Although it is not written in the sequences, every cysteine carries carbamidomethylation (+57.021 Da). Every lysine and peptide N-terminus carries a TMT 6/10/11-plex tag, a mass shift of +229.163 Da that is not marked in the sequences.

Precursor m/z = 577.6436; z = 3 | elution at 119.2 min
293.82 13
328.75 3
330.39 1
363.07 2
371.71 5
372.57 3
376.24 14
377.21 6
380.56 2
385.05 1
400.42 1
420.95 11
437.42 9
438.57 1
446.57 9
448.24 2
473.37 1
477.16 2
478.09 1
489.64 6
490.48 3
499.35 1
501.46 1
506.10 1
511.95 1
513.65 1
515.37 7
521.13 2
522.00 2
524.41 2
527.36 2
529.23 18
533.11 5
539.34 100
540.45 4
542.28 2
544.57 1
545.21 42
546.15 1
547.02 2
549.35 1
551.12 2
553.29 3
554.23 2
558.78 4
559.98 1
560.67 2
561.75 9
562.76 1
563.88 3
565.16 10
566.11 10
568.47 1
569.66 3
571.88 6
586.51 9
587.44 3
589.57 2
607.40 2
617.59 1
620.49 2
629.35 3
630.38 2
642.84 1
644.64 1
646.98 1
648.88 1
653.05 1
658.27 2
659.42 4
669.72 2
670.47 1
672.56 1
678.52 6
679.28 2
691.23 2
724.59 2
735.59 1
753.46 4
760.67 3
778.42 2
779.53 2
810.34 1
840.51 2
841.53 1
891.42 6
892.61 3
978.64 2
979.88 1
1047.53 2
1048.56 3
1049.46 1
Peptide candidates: {"ATMASSLSS(+79.97)PLK": "99%"}
Precursor error: -0.1 ppm; Backbone bonds with an ion: 4 of 11
Ions assigned:
  293.82 y3(2+)
  371.71 y5-H3PO4(2+)
  376.24 y1
  420.95 y5(2+)
  437.42 b7-H2O(2+)
  446.57 b7(2+)
  545.21 precursor-H3PO4(3+)
  551.12 y9-H3PO4(2+)
  586.51 y3
  587.44 y3 13C
  629.35 b11-H3PO4(2+)
  678.52 b11(2+)
  753.46 y4
  840.51 y5
  841.53 y5 13C
  891.42 b7
  892.61 b7 13C
  1047.53 b9-H3PO4

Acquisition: organism=Mus musculus. Sample details: material: striatum; treatment: L-DOPA; extract: phosphopeptide enrichment (Fe-NTA). The sample was digested using trypsin. Data were collected with CID fragmentation on Orbitrap Fusion. Expect fragment mass errors of up to 0.5 m/z.